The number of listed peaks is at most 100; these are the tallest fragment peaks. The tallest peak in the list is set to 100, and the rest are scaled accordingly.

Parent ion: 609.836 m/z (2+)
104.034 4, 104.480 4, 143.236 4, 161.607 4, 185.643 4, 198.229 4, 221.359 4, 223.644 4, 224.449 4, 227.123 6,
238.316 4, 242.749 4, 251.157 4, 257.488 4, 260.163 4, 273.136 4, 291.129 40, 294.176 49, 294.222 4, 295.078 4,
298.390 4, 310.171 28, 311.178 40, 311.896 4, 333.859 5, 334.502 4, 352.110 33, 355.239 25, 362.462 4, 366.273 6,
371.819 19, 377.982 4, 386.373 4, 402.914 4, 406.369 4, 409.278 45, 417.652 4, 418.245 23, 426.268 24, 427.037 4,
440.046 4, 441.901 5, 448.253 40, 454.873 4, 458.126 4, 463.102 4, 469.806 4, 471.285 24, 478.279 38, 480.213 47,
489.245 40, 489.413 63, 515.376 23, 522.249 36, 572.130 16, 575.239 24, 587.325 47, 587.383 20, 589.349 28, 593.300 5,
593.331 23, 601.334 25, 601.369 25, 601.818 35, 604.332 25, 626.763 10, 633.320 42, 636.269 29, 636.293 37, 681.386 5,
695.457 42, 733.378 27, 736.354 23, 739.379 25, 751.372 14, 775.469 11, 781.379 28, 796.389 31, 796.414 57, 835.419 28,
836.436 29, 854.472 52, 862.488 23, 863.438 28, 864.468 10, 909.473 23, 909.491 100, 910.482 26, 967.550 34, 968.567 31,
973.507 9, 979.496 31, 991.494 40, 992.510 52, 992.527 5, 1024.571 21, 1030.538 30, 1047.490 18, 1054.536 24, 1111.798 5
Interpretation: (+57.02)-HGLINFGIYK
Posterior probability: 0.55
Alternative assignments: H(+57.02)GLINFGIYK, 0.35
These differ only in where the modification sits.
Protein: Lysine-specific histone demethylase 1A (KDM1A, O60341) | Position in protein: 259-268 | Organism: Homo sapiens
Peak labels (best match): 310.17 y2; 478.28 b4; 739.38 b6; 796.41 b7; 854.47 y7; 909.49 b8; 967.55 y8; 1024.57 y9; 1054.54 b9-H2O

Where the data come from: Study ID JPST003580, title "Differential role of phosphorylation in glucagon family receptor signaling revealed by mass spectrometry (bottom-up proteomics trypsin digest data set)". The origin of the sample is Homo sapiens. Sample conditions: strain: FreeStyle 293-F; material: cells; treatment: glucagon (1-29); dose: 1 µM; time: 10 min. Enzymatic digestion was performed using trypsin.